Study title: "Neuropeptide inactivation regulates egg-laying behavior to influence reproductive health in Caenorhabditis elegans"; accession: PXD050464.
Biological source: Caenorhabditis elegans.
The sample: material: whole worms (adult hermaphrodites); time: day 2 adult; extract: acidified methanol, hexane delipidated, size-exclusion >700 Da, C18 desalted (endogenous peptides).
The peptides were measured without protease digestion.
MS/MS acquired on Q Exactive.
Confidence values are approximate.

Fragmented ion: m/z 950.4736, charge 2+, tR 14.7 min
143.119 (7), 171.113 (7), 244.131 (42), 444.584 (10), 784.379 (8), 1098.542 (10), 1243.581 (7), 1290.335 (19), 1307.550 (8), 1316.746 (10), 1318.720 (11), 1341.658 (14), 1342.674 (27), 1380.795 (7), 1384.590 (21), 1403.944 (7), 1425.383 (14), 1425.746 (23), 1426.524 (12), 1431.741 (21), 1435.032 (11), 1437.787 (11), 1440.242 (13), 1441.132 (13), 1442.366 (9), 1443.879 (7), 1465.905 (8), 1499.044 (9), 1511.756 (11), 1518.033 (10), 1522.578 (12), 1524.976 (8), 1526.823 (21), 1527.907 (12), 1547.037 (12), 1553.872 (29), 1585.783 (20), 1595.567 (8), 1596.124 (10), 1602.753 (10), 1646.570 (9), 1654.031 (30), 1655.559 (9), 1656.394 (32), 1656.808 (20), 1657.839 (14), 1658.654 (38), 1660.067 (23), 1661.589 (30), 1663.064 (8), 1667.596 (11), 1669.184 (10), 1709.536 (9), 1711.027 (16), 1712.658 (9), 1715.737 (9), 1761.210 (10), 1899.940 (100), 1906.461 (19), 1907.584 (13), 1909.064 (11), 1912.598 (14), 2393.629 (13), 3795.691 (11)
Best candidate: AVSTEAPEKQSDVKDAPAG - probable
Mods: none
Chemical formula: C79H130N22O32
Calculated mass: 1898.9222 Da
Precursor error: +5.5 ppm
Matched intensity: 26%
Cleavages seen: 6 of 18
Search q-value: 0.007
Protein: Secreted protein (perm-2, O44145)
Protein positions: 20-38
Organism: Caenorhabditis elegans
Neutral mass: 1898.933 Da
Residues whose order the peaks leave open: A1-V2, S3-A6, P7-D12, K14-D15, P17-G19
What each peak is: y(3) at 244.13, y(13) at 1341.66, b(2) at 171.11, b(12) at 1243.58, b(13) at 1342.67, b(15) at 1585.78, b(16) at 1656.81, y(11)-NH3 at 1098.54, b(15)-H2O(2+) at 784.38, a(2) at 143.12, precursor at 1899.94